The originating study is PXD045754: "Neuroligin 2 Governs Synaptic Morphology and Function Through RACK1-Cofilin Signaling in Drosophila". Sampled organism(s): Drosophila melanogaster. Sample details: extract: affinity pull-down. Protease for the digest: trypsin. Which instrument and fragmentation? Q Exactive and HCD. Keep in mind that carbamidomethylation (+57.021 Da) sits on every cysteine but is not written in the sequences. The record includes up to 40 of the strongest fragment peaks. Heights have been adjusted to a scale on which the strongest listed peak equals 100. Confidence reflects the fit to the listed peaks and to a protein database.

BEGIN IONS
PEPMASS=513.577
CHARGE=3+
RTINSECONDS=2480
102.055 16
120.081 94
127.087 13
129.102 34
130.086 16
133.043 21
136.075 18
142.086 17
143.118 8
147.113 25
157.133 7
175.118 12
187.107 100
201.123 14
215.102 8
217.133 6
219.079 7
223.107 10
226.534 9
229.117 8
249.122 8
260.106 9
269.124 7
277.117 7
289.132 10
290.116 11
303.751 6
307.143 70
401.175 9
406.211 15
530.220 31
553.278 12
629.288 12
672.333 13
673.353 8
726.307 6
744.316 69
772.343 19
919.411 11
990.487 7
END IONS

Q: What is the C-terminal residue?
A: It is lysine (K).

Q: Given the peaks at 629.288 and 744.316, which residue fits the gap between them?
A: The difference is 115.028, which corresponds to aspartate (D), residue mass 115.027.

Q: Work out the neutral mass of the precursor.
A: That works out to 1537.709 Da: (m/z − 1.00728) × 3.

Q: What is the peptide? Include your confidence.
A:
* DVEREDIEFVCK (99%)

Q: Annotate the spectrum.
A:
102.055  Imm-E
120.081  Imm-F
129.102  y1-H2O
130.086  y1-NH3
133.043  Imm-C(cam)
147.113  y1
187.107  a2
201.123  int. VE-CO
215.102  b2
229.117  int. VE
249.122  int. EF-CO
260.106  int. VC
277.117  int. EF
289.132  y2-H2O
290.116  y2-NH3
307.143  y2
401.175  int. RED
406.211  y3
530.220  int. ERED
553.278  y4
629.288  b5
726.307  b6-H2O
744.316  b6